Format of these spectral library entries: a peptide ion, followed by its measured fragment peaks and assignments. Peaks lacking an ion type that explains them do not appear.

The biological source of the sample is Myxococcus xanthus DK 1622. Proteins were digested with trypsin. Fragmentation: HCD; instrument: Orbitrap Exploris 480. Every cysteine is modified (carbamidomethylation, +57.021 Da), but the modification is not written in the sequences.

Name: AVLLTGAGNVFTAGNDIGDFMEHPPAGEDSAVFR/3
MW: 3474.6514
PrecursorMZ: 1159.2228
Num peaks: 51
272.159 5 internal LTG
284.197 100 b3
310.212 9 internal LLT-H2O
328.226 9 internal LLT
369.288 11 a4
385.244 11 internal LLTG
397.284 17 b4
470.334 5 a5
480.318 7 b5-H2O
498.328 18 b5
537.340 5 b6-H2O
555.352 8 b6
573.284 15 y11++
579.324 29 y5
598.393 5 a7
608.372 10 b7-H2O
626.387 12 b7
665.395 4 b8-H2O
694.353 6 y6
797.467 8 b9
845.398 7 y15++
845.894 9 y15++ isotope
878.514 5 b10-H2O
879.498 7 b10-NH3
896.520 20 b10
931.419 8 y17++
931.915 15 y17++ isotope
987.949 8 y18++
988.456 17 y18++ isotope
1048.512 10 y10
1127.594 5 b12-NH3
1131.015 17 y21++
1145.559 93 y11
1153.560 12 precursor-NH3+++
1166.525 15 y22++
1167.023 38 y22++ isotope
1217.039 18 y23++
1217.547 49 y23++ isotope
1282.074 5 y24-NH3++
1282.598 21 y12
1290.581 36 y24++
1340.128 8 y25++
1397.144 6 y26++
1425.660 16 y27++
1461.157 6 y28++
1481.170 7 y29-NH3++
1489.678 16 y29++
1531.694 5 y30-NH3++
1532.190 14 y30-NH3++ isotope
1540.192 9 y30++
1689.796 10 y15
Confidence: high, 99%

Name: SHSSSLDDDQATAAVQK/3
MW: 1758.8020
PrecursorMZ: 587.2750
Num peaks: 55
257.161 12 y2-H2O
258.145 20 y2-NH3
275.171 27 y2
291.138 3 b6-H2O++
294.122 2 b3-H2O
309.186 4 y6++
312.131 10 b3
315.167 5 internal ATAA
335.698 3 y7-H2O++
343.199 5 internal TAAV
344.148 3 internal LDD
344.704 2 y7++
346.088 18 internal DDD
348.650 2 b7-H2O++
357.657 9 b7++
359.121 5 internal DDQ
374.240 20 y3
381.150 6 b4-H2O
399.161 8 b4
399.727 11 y8-H2O++
406.168 3 b8-H2O++
408.734 2 y8++
415.171 12 b8++
445.277 34 y4
457.736 3 y9-NH3++
463.679 8 b9-H2O++
468.184 14 b5-H2O
472.685 26 b9++
474.150 3 internal DDDQ
486.195 24 b5
516.315 46 y5
527.710 6 b10-H2O++
536.713 9 b10++
571.287 5 a6
581.269 28 y11++
599.277 33 b6
613.751 7 b12-H2O++
617.362 100 y6
649.265 5 b13-H2O++
670.387 14 y7-H2O
684.794 3 b14-H2O++
688.400 81 y7
696.297 5 b7-H2O
714.306 47 b7
799.433 16 y8-NH3
811.320 5 b8-H2O
816.458 10 y8
829.333 39 b8
926.346 6 b9-H2O
931.485 3 y9
944.358 33 b9
1054.414 4 b10-H2O
1072.424 15 b10
1143.457 5 b11
1144.469 5 b11 isotope
Confidence: high, 99%

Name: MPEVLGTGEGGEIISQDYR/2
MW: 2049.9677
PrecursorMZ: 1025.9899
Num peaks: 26
272.159 11 internal LGT
326.171 80 internal PEV
338.183 100 y2
358.142 99 b3
429.217 30 a4
453.208 15 y3
457.211 89 b4
542.295 25 a5
570.294 40 b5
581.269 12 y4
627.310 12 b6
668.302 62 y5
704.322 13 y13-NH3++
728.363 11 b7
781.373 33 y6
894.453 20 y7
896.431 21 b9-H2O
914.440 14 b9
1080.527 15 y9
1081.535 16 y9 isotope
1137.546 38 y10
1323.614 32 y12
1424.665 20 y13
1464.663 10 y14-NH3
1481.689 77 y14
1594.755 35 y15
Confidence: high, 99%